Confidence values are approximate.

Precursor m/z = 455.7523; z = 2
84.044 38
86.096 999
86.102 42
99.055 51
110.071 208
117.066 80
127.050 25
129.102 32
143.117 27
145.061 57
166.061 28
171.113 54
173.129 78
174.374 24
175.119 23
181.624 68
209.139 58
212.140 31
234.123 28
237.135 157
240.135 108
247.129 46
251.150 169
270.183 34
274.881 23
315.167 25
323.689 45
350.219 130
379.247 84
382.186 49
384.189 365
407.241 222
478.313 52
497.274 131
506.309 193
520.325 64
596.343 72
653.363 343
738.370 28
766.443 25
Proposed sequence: GLSGVLHVE
P(correct): 99%
Elemental formula: C40H67N11O13; Precursor error: -2.1 ppm; Matched intensity: 79%; Cleavages seen: 6 of 8; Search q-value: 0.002; Measured neutral mass: 909.490 Da; Stretches of unproven order: G1-L2, V8-E9
Identified fragments:
84.04: imm(E-H2O)
86.10: imm(L/I)
110.07: imm(H)
117.07: internal SG-CO
127.05: internal SG-H2O
143.12: a2
145.06: internal SG
171.11: b2
209.14: internal HV-CO
237.14: internal HV
240.14: b3-H2O
247.13: y2
251.15: internal LH
270.18: internal GVL
315.17: b4
323.69: b7-H2O++
350.22: internal VLH
384.19: y3
407.24: internal GVLH
497.27: y4
596.34: y5
653.36: y6

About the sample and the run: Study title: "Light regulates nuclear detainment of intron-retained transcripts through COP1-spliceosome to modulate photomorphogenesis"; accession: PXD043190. Sample species: Arabidopsis thaliana. Experimental condition: genotype: DCS1 overexpression (YFP tag); treatment: immunoprecipitation bait DCS1 (YFP tag). The protease here was trypsin. Instrument = Orbitrap Fusion; fragmentation = HCD.